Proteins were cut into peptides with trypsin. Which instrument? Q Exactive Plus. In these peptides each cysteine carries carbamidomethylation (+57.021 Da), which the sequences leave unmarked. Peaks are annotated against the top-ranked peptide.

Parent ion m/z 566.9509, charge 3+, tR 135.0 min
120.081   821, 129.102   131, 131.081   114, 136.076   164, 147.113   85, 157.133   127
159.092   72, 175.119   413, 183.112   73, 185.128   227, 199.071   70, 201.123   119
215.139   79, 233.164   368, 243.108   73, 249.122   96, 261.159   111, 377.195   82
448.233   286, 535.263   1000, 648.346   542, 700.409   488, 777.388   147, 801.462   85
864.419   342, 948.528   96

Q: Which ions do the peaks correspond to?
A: y1 +R (175.119); y3 +MA (377.195); y4 +A (448.233); y5 +S (535.263); y6 +L (648.346); y7 +E (777.388); y8 +S (864.419); b2 +LF (261.159); a2 (233.164); internal LS-H2O (183.112); internal LS (201.123); Imm-F (120.081)

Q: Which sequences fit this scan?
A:
1) LFSTSADLSELSAMAR (0.99)

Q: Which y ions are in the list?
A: y1, y3, y4, y5, y6, y7 and y8.

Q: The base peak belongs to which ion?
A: The signal at m/z 535.263 is annotated y5: the last 5 residues (SAMAR), charge 1+.

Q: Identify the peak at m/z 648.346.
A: The peak at m/z 648.346 is y6: the last 6 residues (LSAMAR), charge 1+.